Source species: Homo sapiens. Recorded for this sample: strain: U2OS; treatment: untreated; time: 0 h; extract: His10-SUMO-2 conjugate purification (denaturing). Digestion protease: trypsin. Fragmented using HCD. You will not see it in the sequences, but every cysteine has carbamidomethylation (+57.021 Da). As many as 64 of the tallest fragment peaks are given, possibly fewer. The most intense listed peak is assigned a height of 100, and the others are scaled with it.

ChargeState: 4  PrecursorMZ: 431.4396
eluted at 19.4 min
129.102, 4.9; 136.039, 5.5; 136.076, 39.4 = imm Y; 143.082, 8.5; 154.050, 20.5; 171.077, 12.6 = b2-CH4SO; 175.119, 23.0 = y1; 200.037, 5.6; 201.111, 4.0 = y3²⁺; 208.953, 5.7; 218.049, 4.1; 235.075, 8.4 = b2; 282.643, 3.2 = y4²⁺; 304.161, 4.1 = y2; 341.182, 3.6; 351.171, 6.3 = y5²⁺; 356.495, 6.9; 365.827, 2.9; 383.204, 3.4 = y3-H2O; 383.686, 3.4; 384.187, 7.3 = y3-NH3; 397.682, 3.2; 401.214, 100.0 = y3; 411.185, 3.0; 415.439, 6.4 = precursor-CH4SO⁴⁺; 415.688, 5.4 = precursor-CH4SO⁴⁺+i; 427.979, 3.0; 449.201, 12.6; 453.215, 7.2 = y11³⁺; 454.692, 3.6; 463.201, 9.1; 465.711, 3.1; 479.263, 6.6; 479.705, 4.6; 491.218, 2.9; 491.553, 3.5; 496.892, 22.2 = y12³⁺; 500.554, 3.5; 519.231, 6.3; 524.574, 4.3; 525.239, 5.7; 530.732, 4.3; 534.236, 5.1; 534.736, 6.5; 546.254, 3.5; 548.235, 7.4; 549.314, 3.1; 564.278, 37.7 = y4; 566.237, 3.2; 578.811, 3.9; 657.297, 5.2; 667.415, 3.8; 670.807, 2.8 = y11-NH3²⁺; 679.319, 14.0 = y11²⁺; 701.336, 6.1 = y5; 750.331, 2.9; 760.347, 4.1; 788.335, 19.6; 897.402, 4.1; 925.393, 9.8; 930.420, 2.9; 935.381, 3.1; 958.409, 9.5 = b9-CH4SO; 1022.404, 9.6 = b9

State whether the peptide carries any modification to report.
Yes, report oxidation on M2.

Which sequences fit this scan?
SM(ox)MGEREGQHYPER (95%)

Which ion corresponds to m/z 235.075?
The peak at m/z 235.075 is assigned to b2, which represents the first 2 residues (SM), charge 1+.